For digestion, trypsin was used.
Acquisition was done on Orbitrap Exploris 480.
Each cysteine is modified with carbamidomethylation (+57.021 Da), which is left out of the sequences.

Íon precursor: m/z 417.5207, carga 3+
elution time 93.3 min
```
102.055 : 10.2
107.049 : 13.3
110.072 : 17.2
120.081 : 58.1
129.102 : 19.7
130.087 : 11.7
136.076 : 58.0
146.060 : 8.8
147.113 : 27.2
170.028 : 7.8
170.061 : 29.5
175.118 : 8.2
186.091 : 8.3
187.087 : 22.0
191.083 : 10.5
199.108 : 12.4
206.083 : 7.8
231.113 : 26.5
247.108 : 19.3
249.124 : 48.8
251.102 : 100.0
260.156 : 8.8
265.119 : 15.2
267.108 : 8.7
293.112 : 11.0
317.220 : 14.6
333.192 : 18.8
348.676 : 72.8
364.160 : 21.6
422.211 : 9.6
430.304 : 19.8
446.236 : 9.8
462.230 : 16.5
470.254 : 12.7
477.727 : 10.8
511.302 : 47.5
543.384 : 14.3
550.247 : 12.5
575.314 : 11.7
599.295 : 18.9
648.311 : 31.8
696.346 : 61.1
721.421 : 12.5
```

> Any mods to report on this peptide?
No.

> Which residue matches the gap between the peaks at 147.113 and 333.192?
The residue mass of tryptophan (W) is 186.079, which matches the gap of 186.079.

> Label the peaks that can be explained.
ion	m/z
y1	147.113
y2	333.192
y3	470.254
y4	599.295
y5	696.346
y5++	348.676
y6++	422.211
y1-H2O	129.102
y1-NH3	130.087
y7-H2O++	477.727
a2	251.102
int. YE-CO	265.119
int. EH	267.108
int. YE	293.112
int. PEH	364.160
E immonium	102.055
H immonium	110.072
F immonium	120.081
Y immonium	136.076

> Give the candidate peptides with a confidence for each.
  DYEFPEHWK, probability 99%

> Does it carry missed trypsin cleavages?
No, none.

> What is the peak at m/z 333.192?
Ion y2 is the peak at m/z 333.192: the last 2 residues (WK), charge 1+.

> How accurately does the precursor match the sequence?
Theory gives m/z 417.5207; the error is then -0.1 ppm.